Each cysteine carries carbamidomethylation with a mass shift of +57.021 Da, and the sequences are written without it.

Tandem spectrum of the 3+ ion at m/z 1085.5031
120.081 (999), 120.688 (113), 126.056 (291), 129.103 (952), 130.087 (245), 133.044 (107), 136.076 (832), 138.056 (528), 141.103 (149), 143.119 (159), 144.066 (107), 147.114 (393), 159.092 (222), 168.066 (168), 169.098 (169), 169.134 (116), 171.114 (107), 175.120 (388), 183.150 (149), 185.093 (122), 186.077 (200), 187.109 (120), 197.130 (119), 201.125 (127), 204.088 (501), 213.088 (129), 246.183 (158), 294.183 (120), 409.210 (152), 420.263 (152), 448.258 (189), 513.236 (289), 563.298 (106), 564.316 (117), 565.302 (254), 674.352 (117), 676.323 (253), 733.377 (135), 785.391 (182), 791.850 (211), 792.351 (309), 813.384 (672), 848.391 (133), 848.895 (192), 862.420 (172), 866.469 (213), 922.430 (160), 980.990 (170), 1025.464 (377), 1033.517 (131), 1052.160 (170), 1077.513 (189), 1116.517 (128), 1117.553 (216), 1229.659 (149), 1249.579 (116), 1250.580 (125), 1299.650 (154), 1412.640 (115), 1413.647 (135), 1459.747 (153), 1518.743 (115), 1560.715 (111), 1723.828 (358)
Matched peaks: [(147.11, "y1 +K"), (246.18, "y2 +V"), (733.38, "y7"), (862.42, "y8 +E"), (1249.58, "y11 +NCI"), (1412.64, "y12 +Y"), (676.32, "b6"), (813.38, "b7 +H"), (1025.46, "b9 +PD"), (513.24, "b9^2"), (791.85, "b14^2"), (848.39, "b15^2 +I"), (129.10, "y1-H2O"), (130.09, "y1-NH3"), (785.39, "a7"), (120.08, "imm(F)"), (133.04, "imm(C(cam))"), (136.08, "imm(Y)"), (792.35, "b14^2 isotope"), (848.90, "b15^2 isotope"), (1250.58, "y11 isotope"), (1413.65, "y12 isotope")]
Peptide matches:
* RN(-nh3)GFFAHPDPSVCNIFYNCIEGEATEVK, probability 0.35
Neutral mass: 3253.487 Da

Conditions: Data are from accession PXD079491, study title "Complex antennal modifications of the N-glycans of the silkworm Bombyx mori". Sample from Bombyx mori. The study characterises the N-glycome and N-glycoproteome of the silkworm Bombyx mori larvae and pupae, including virus-susceptible and virus-resistant strains, and finds glucuronylated and phosphorylcholine-modified glycans. The deposited run is a HILIC-enriched tryptic glycopeptide sample used to identify which proteins carry these glycans. Proteins were proteolysed with trypsin. MS instrument: Q Exactive HF | fragmentation: HCD.